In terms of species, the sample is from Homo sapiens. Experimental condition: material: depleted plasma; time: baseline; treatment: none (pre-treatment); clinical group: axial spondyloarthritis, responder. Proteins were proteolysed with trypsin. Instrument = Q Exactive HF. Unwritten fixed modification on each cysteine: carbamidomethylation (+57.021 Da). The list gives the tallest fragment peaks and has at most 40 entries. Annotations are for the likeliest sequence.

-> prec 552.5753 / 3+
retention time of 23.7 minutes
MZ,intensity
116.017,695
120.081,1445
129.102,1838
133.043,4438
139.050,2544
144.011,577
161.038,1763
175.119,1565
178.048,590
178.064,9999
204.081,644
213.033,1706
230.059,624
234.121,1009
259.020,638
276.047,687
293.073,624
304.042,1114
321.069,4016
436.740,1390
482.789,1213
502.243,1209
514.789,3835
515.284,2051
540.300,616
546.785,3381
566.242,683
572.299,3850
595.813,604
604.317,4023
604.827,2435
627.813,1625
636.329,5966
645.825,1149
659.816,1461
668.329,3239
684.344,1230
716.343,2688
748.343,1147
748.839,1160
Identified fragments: 175.119 -> y1 +R, 566.242 -> y4 +PM[Oxidation]M[Oxidation], 546.785 -> y9++, 668.329 -> y11++ +QD, 748.343 -> y12++ +C, 321.069 -> b2 +CC, 502.243 -> y4-CH4SO, 514.789 -> y9-CH4SO++, 636.329 -> y11-CH4SO++, 659.816 -> y11-NH3++, 716.343 -> y12-CH4SO++, 133.043 -> a1, 293.073 -> a2, 748.839 -> y12++ M+1
Candidate: CCQDGVTRLPM[Oxidation]M[Oxidation]R, probability 90%
Precursor mass error: -0.4 ppm | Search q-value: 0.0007 | Precursor neutral mass: 1654.704 Da | Order taken from the database: Q3-D4, G5-L9, P10-M12